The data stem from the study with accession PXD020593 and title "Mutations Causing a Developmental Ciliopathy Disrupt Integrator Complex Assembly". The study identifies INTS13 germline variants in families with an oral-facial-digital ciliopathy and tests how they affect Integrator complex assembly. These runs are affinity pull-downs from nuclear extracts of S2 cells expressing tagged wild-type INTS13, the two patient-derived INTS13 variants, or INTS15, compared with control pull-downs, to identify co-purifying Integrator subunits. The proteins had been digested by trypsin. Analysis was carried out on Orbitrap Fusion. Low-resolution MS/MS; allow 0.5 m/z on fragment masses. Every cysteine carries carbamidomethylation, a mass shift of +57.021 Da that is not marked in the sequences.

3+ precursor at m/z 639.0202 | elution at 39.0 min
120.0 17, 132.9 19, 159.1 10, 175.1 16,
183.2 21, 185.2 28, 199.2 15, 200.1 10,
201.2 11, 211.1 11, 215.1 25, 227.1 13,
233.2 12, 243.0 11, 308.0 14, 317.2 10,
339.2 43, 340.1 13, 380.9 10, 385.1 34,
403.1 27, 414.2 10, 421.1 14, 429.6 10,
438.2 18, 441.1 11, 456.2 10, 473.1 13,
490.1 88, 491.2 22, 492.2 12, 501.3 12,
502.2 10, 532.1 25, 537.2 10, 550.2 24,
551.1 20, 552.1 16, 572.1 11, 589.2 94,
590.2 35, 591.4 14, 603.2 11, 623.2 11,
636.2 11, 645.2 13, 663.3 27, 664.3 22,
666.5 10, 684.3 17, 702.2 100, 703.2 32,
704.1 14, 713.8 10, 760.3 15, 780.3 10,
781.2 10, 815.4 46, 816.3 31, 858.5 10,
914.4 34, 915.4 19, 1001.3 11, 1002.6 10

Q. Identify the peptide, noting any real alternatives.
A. EICFLPLQVLLVSNNR
Confidence: 0.99
Competing matches: none close

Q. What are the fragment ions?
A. y6 at 702.2; y5 at 589.2; y4 at 490.1; y7 at 815.4; y5 M+1 at 590.2; y3-H2O or b3-H2O at 385.1; y8 at 914.4; y6 M+1 at 703.2; y7 M+1 at 816.3; y3 or b3 at 403.1; b5 at 663.3; a2 at 215.1; b4-H2O at 532.1; b4 at 550.2; y4 M+1 at 491.2; y8 M+1 at 915.4; y6-H2O at 684.3; imm F at 120.0; y1 at 175.1; b6 at 760.3; b5-H2O at 645.2; y4-NH3 at 473.1; b8 2+ at 501.3; b2 at 243.0; b12 2+ at 713.8